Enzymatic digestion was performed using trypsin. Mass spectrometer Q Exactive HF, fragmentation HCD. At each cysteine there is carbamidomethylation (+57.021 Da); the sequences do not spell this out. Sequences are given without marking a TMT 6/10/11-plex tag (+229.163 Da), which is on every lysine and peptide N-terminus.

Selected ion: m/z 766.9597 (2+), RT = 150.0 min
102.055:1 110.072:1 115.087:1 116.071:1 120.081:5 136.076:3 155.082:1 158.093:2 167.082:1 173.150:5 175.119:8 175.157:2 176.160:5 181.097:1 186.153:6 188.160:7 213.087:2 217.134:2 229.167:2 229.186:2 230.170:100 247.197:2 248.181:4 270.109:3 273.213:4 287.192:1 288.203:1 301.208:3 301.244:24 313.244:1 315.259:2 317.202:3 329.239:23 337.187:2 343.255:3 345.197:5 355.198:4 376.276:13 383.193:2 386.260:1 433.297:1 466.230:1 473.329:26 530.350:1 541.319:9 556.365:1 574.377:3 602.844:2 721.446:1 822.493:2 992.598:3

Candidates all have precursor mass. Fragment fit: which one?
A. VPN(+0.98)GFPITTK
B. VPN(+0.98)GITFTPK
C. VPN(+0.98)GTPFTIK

Choose B, VPN(+0.98)GITFTPK.

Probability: 0.95
Marked peaks: 120.081 F immonium | 230.170 whole tag | 270.109 int PN(+0.98)G | 301.244 a1 | 329.239 b1 | 376.276 y1 | 383.193 int PN(+0.98)GI | 473.329 y2 | 541.319 b3 | 556.365 y3-H2O | 574.377 y3 | 602.844 y9 2+ | 721.446 y4 | 822.493 y5 | 992.598 y7